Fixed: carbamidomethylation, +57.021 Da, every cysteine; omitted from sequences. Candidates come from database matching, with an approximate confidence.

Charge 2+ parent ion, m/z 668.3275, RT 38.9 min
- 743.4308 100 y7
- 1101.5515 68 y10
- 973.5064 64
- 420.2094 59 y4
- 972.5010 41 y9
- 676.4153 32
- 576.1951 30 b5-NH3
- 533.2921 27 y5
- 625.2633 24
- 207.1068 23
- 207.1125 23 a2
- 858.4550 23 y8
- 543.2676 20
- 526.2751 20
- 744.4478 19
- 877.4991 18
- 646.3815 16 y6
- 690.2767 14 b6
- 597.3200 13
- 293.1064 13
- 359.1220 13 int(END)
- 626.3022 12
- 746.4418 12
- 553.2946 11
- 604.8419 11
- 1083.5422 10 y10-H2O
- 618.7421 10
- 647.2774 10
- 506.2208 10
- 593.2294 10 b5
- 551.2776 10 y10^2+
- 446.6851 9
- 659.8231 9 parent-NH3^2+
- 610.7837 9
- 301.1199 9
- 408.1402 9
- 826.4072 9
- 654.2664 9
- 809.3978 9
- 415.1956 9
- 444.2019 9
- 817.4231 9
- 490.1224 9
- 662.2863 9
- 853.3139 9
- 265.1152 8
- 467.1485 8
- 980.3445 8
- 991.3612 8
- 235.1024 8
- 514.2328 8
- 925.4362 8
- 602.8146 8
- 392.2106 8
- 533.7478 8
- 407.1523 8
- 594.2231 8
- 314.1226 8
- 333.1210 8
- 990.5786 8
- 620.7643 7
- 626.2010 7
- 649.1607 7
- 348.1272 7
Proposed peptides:
* AYENDPLISDAK (99%)
Elemental formula: C58H90N14O22; Explained intensity: 44%; Protein: Outer membrane protein beta-barrel domain-containing protein (SAMN05444388_101416, O30487); Residues: 120-131; Precursor neutral mass: 1334.640 Da; Order not shown by the fragments: A1-Y2, S9-K12

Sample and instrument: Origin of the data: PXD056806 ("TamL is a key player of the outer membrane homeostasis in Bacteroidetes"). The sample was taken from Flavobacterium johnsoniae. The sample: medium: CYE medium. Cleavage enzyme: trypsin. Instrument for these spectra: timsTOF Pro.